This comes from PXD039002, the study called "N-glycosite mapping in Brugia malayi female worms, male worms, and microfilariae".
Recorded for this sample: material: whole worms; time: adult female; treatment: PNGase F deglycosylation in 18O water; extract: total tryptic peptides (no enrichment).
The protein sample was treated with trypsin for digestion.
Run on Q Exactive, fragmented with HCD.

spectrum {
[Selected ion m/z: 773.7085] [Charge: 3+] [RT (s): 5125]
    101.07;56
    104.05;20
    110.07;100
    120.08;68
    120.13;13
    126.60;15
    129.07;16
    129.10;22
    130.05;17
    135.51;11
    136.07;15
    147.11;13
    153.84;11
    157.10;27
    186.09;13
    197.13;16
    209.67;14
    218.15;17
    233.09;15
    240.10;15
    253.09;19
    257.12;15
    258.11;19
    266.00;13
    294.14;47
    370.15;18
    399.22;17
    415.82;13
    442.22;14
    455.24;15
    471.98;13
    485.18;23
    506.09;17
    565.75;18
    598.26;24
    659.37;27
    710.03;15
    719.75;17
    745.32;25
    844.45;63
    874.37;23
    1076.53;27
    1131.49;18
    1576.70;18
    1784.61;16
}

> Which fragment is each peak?
147.11 y1, 218.15 y2, 659.37 y6, 844.45 y8, 1076.53 y10, 233.09 b2, 370.15 b3, 485.18 b4, 598.26 b5, 745.32 b6, 874.37 b7, 565.75 b9^2, 129.10 y1-H2O, 186.09 internal GQ, 240.10 internal EQ-H2O, 253.09 internal HD, 257.12 internal QQ, 258.11 internal EQ, 101.07 Imm-Q, 104.05 Imm-M, 110.07 Imm-H, 120.08 Imm-F

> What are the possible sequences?
1. TMHDLFEQQITMGQLQEAAK (firm)

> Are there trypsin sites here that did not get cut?
No missed cleavages.

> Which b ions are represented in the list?
b2, b3, b4, b5, b6, b7 and b9.

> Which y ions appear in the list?
y1, y2, y6, y8 and y10.

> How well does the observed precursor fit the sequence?
Calculated m/z: 773.7084; error: +0.1 ppm.